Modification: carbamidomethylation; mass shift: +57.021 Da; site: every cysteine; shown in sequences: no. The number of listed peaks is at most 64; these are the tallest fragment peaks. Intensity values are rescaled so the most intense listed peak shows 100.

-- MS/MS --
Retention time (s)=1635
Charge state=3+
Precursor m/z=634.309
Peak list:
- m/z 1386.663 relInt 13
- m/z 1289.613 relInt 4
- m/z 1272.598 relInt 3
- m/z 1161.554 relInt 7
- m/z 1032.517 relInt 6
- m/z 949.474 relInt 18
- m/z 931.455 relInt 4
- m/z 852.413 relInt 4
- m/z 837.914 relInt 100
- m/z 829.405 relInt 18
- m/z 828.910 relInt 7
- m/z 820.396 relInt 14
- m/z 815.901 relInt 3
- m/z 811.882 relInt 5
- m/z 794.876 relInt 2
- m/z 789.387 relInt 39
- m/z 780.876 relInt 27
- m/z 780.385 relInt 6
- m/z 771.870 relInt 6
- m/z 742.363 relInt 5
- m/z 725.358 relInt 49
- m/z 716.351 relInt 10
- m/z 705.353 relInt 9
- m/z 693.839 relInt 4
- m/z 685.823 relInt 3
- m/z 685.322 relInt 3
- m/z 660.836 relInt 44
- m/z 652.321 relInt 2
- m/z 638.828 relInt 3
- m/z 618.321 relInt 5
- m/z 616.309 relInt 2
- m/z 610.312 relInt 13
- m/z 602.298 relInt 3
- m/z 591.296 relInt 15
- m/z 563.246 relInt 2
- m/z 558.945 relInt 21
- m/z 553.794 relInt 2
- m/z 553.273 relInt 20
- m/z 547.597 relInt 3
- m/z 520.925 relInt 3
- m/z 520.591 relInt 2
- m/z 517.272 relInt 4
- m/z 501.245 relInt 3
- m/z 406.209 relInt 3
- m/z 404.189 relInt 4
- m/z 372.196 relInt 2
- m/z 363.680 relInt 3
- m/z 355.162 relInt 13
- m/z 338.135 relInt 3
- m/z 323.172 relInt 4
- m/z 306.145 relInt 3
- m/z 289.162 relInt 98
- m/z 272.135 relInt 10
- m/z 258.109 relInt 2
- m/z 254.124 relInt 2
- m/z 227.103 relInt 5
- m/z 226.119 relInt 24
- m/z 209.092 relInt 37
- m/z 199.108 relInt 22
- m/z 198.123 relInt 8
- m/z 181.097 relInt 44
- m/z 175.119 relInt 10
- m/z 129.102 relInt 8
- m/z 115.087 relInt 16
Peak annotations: y1 = 175.12, y2 = 289.16, y3 = 404.19, y4 = 517.27, y5 = 618.32, y6 = 705.35, y7 = 852.41, y8 = 949.47, y10++ = 610.31, y11++ = 660.84, y12++ = 725.36, y13++ = 789.39, y14++ = 837.91, y14+++ = 558.95, y15+++ = 591.30, b2 = 227.10, y2-NH3 = 272.14, y8-H2O = 931.46, y11-NH3++ = 652.32, y12-H2O++ = 716.35, y13-H2O++ = 780.39, y13-NH3++ = 780.88, y14-H2O++ = 828.91, y14-NH3++ = 829.41, b2-H2O = 209.09, b3-H2O = 306.15, b5-H2O = 563.25, a2 = 199.11, PQ-CO internal = 198.12, PQ internal = 226.12, QE internal = 258.11, PPQ internal = 323.17, PQE internal = 355.16, TNR internal = 372.20, ETNR internal = 501.25
Putative peptide: EPPQETNRPFSTLDNR (prob. 99%)
Explained intensity: 77% | Bonds covered: 14 of 15 | Neutral mass: 1899.905 Da | Order not fixed by the main ion series: N7-R8

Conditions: Experimental condition: run type: standard. Tandem mass spectra were obtained by HCD. The peptides are synthetic standards.